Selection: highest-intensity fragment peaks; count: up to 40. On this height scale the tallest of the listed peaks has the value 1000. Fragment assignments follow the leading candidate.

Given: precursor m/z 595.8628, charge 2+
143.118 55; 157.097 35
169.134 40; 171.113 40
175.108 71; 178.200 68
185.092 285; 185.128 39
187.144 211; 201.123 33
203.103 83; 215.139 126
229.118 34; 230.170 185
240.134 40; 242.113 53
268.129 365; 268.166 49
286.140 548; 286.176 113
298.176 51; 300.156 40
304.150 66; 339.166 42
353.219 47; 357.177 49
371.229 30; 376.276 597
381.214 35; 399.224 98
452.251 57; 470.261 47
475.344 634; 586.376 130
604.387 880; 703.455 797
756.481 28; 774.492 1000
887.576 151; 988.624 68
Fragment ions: {"376.28": "y1 +K[TMT6plex]", "475.34": "y2 +V", "604.39": "y3 +E", "703.46": "y4 +V", "774.49": "y5 +A", "887.58": "y6 +I", "988.62": "y7 +T", "203.10": "b2 +TT", "304.15": "b3 +T", "586.38": "y3-18", "756.48": "y5-18", "185.09": "b2-18", "286.14": "b3-18", "399.22": "b4-18", "470.26": "b5-18", "175.11": "a2", "143.12": "internal AV-28", "171.11": "internal AV", "185.13": "internal IA", "187.14": "internal TI-28", "201.12": "internal VE-28", "215.14": "internal TI", "229.12": "internal VE", "268.17": "internal TIA-18", "286.18": "internal TIA", "300.16": "internal AVE", "230.17": "whole tag"}
Interpretation: TTTIAVEVK[TMT6plex]
Estimated confidence: firm
Molecular formula: C50[13C]4H96N11[15N]O17 | Theoretical neutral mass: 1189.7121 Da | Explained intensity: 88%

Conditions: Source species: Mus musculus. Experimental condition: run type: fraction series; material: liver; genotype: Hlcs floxed; time: 24 h fasted; tmt mix: eGFP-injected control and iCre-injected Hlcs liver knockout; fraction: 21. Digestion of the proteins employed trypsin. Precursors were fragmented using HCD; instrument: Orbitrap Fusion Lumos.